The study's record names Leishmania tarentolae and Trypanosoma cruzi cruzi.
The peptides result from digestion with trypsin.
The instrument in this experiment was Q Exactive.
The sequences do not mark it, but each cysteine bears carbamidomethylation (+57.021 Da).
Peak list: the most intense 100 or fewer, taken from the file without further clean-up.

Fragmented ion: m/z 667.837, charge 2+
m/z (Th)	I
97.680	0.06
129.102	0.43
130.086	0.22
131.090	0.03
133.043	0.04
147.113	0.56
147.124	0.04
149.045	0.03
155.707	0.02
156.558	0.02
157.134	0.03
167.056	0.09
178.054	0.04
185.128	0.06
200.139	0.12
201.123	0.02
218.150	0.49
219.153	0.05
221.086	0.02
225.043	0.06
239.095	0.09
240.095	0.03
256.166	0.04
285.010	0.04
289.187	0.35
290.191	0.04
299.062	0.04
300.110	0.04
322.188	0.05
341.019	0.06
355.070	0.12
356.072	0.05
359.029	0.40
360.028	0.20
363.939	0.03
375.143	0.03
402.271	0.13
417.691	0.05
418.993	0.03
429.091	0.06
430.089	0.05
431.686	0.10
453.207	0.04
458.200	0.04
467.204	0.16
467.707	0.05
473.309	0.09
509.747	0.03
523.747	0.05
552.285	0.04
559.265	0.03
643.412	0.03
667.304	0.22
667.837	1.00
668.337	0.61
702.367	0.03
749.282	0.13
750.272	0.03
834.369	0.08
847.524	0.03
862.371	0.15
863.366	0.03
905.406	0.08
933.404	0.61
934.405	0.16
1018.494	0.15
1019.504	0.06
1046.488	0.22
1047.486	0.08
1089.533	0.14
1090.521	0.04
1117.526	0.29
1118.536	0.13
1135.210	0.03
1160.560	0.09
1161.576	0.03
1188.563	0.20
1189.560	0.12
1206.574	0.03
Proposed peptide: CRGTGCGLALAAK
Assignment confidence: 99%
Modified residues: only the fixed ones
Chemical formula: C53H95N19O17S2
Calculated monoisotopic mass: 1333.6595 Da
Intensity explained: 77%
Backbone bonds with an ion: 7 of 12
Source protein: Enoyl-CoA hydratase/isomerase domain-containing protein (LtaPh_3633800, A0A640KUU3)
Position in protein: 385-397
Species: Leishmania tarentolae
Order not shown by the fragments: C1-C6
Fragment matches: 129.102 is y1-H2O, 130.086 is y1-NH3, 131.090 is y1-NH3 13C, 133.043 is a1, 147.113 is y1, 157.134 is internal LA-CO, 185.128 is internal LA, 200.139 is y2-H2O, 201.123 is y2-NH3, 218.150 is y2, 219.153 is y2 13C, 256.166 is internal ALA, 289.187 is y3, 290.191 is y3 13C, 300.110 is b2-NH3, 375.143 is b7^2+, 402.271 is y4, 431.686 is b8^2+, 458.200 is b9-H2O^2+, 467.204 is b9^2+, 467.707 is b9^2+ 13C, 473.309 is y5, 523.747 is b10^2+, 559.265 is b11^2+, 643.412 is y7, 667.837 is precursor^2+, 668.337 is precursor^2+ 13C, 749.282 is b7, 834.369 is a8, 862.371 is b8, 905.406 is a9, 933.404 is b9, 934.405 is b9 13C, 1018.494 is a10, 1019.504 is a10 13C, 1046.488 is b10, 1047.486 is b10 13C, 1089.533 is a11, 1117.526 is b11, 1118.536 is b11 13C, 1160.560 is a12, 1188.563 is b12, 1189.560 is b12 13C